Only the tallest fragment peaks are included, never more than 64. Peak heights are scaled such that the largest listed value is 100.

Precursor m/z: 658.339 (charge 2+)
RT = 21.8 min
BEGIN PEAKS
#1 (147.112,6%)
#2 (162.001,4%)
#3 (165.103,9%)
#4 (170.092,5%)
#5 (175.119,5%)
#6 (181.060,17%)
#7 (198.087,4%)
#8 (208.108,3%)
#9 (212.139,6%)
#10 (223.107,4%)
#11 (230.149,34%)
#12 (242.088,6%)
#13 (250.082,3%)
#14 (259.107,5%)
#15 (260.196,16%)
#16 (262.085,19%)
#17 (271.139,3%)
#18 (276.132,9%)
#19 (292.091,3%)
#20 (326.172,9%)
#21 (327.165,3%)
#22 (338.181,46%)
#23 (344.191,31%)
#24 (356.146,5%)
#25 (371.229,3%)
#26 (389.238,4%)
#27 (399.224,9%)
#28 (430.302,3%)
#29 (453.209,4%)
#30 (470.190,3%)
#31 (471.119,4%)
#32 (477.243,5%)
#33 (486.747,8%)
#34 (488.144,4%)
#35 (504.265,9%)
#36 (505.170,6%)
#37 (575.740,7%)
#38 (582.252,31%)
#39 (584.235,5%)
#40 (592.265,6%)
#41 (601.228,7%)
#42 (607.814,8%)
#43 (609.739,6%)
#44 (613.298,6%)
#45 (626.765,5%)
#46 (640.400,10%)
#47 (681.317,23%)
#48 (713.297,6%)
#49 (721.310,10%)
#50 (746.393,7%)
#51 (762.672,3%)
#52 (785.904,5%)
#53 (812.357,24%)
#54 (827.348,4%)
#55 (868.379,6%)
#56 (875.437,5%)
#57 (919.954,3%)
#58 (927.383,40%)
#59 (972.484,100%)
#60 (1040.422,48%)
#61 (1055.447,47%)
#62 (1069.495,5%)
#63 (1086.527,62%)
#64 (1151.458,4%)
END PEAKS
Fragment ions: 972.484 -> y8, 1086.527 -> y9, 230.149 -> b2, 344.191 -> b3, 681.317 -> b6-H2O, 260.196 -> y2, 504.265 -> y4, 486.747 -> y8 2+, 607.814 -> y10 2+, 746.393 -> y6, 212.139 -> b2-H2O, 147.112 -> y1, 713.297 -> internal-PEEIDE, 1069.495 -> y9-NH3, 356.146 -> internal-PEE, 875.437 -> y7, 389.238 -> y3, 371.229 -> y3-H2O, 470.190 -> internal-NPEE, 327.165 -> b3-NH3
Ranking:
#1 TKNPEEIDELK (99%)
Modified residues: none; Neutral mass: 1314.663 Da; Residues the ladder does not order: E6-I7

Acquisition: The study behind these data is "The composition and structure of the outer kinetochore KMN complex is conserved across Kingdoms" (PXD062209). Sample source (organism): Arabidopsis thaliana. Digestion protease: trypsin. The instrument in this experiment was Q Exactive.